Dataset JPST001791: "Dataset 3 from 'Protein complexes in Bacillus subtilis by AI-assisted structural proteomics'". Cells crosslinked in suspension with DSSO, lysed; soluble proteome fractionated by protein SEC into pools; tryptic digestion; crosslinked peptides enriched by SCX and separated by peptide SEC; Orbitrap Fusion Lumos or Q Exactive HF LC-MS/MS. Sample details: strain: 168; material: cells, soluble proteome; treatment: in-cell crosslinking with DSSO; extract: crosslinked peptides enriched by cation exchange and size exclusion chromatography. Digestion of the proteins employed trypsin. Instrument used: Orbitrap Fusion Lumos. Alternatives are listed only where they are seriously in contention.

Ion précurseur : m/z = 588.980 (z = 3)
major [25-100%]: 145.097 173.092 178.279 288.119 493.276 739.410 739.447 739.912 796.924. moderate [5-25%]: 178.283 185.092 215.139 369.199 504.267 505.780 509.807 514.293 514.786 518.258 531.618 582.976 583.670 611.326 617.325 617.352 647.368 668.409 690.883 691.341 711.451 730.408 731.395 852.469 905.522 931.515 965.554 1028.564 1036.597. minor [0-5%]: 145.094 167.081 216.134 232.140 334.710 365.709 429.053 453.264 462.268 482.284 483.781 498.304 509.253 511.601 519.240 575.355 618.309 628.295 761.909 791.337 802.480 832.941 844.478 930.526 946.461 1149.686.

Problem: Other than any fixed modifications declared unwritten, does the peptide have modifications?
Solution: The answer is no.

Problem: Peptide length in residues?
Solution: Residue count: 17.

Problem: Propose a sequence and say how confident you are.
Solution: TADPSGSLALLQELHGR - very strong

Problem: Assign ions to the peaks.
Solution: 145.097: a2, 167.081: internal-PS-18, 173.092: b2, 185.092: internal-PS, 232.140: y2, 288.119: b3, 369.199: y3, 482.284: y4, 493.276: y14^3, 531.618: y15^3, 582.976: prec-18^3, 611.326: y5, 647.368: y12^2, 690.883: y13^2, 730.408: y14-18^2, 739.410: y14^2, 739.912: y14^2 13C, 796.924: y15^2, 852.469: y7, 965.554: y8, 1036.597: y9